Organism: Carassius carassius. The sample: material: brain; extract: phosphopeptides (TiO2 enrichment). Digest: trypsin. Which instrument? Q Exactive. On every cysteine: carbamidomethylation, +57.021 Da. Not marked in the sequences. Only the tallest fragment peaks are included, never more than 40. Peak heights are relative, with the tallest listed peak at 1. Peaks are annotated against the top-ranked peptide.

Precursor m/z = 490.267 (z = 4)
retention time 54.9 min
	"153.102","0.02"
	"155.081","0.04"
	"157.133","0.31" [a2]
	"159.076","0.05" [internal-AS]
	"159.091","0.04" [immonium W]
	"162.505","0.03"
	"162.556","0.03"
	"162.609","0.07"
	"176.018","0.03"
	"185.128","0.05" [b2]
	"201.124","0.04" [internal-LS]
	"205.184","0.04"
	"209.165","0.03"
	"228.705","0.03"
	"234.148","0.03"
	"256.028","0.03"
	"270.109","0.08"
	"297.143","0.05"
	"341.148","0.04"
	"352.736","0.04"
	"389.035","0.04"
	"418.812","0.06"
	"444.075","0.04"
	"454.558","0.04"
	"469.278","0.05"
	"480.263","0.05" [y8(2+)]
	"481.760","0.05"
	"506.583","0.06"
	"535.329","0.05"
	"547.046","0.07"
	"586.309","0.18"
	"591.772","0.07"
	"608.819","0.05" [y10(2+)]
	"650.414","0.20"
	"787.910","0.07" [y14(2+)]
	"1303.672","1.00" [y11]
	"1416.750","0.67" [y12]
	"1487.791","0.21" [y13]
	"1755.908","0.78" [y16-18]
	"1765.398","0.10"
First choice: ALQASALSAWRGVKENEK
Assignment confidence: 90%
Elemental formula: C85H140N26O27
Explained intensity: 68%
Backbone bonds with an ion: 7 of 17
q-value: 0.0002
Observed mass: 1957.039 Da
Order not shown by the fragments: A1-L2, Q3-A4, A9-W10, R11-K18